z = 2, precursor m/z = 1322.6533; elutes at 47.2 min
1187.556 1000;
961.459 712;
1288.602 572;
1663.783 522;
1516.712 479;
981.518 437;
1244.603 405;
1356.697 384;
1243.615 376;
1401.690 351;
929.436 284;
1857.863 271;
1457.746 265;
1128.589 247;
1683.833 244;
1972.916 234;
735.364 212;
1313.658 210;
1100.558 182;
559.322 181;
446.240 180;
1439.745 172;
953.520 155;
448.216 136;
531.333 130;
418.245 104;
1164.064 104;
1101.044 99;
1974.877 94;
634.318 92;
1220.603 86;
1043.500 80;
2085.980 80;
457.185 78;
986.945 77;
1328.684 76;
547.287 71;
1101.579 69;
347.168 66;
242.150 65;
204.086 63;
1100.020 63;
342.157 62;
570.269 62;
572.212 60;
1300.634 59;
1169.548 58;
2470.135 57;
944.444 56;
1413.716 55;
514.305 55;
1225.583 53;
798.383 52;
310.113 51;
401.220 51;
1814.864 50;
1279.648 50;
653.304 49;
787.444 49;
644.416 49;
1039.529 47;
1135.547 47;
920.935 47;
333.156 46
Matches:
* GFLGALLDH[Carbamidomethyl]FDITPEPETSVTGDR 90%
Mods: carbamidomethylation on H9
Elemental formula: C117H178N30O40
Error: +3.9 ppm
Bond coverage: 18 of 23
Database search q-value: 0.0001
Order taken from the database: G1-F2, P14-E15, P16-E17, G22-R24
Explained peaks:
1187.556 1000 "y(11)";
961.459 712 "y(9)";
1288.602 572 "y(12)";
1663.783 522 "y(15)";
1516.712 479 "y(14)";
981.518 437 "b(9)";
1244.603 405 "?";
1356.697 384 "b(12)";
1243.615 376 "b(11)";
1401.690 351 "y(13)";
929.436 284 "y(16)++";
1857.863 271 "y(16)";
1457.746 265 "b(13)";
1128.589 247 "b(10)";
1683.833 244 "b(15)";
1972.916 234 "?";
735.364 212 "y(7)";
1313.658 210 "parent-H2O++";
1100.558 182 "?";
559.322 181 "b(6)";
446.240 180 "b(5)";
1439.745 172 "b(13)-H2O";
953.520 155 "a(9)";
448.216 136 "y(4)";
531.333 130 "a(6)";
418.245 104 "a(5)";
1164.064 104 "y(21)++";
1101.044 99 "?";
1974.877 94 "?";
634.318 92 "y(6)";
1220.603 86 "y(22)++";
1043.500 80 "y(18)++";
2085.980 80 "y(18)";
457.185 78 "int DH[Carbamidomethyl]F";
986.945 77 "y(17)++";
1328.684 76 "?";
547.287 71 "y(5)";
1101.579 69 "?";
347.168 66 "y(3)";
242.150 65 "int LGA";
204.086 63 "?";
1100.020 63 "?";
342.157 62 "int H[Carbamidomethyl]F";
570.269 62 "int LDH[Carbamidomethyl]F";
572.212 60 "int DH[Carbamidomethyl]FD";
1300.634 59 "?";
1169.548 58 "y(11)-H2O";
2470.135 57 "?";
944.444 56 "y(9)-NH3";
1413.716 55 "?";
514.305 55 "?";
1225.583 53 "?";
798.383 52 "?";
310.113 51 "int DH[Carbamidomethyl]";
401.220 51 "?";
1814.864 50 "?";
1279.648 50 "?";
653.304 49 "?";
787.444 49 "b(8)";
644.416 49 "?";
1039.529 47 "?";
1135.547 47 "y(20)++";
920.935 47 "?";
333.156 46 "?"

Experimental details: Biological source: Sus scrofa domesticus. The digestion used trypsin. Instrument: Q Exactive HF (fragmentation by HCD).